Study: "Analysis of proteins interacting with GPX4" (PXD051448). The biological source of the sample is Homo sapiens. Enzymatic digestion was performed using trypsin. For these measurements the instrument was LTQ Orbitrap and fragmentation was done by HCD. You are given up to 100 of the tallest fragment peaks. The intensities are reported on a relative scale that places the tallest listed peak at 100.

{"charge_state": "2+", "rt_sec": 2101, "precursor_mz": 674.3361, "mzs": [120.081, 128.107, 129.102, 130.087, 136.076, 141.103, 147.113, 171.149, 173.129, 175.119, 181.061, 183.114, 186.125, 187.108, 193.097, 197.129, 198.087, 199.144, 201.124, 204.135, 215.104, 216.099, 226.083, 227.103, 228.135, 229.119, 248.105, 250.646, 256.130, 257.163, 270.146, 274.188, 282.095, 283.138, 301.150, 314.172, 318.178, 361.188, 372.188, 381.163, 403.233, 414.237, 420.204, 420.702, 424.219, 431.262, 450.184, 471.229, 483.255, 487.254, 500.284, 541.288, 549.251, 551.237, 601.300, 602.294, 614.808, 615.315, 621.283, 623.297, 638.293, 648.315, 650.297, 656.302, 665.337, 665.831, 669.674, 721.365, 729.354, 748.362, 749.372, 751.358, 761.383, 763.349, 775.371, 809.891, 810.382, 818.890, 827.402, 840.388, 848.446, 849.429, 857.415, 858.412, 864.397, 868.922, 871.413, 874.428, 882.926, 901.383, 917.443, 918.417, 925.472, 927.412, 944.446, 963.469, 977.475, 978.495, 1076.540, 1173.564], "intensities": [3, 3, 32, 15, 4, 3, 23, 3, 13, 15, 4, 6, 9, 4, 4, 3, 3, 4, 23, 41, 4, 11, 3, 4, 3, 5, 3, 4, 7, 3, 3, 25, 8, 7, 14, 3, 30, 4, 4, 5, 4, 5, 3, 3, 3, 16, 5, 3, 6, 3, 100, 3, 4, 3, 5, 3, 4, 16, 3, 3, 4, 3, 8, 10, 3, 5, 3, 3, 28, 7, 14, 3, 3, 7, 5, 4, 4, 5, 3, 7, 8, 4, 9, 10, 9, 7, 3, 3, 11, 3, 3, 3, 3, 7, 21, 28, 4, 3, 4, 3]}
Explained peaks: none made
Sequence: unidentified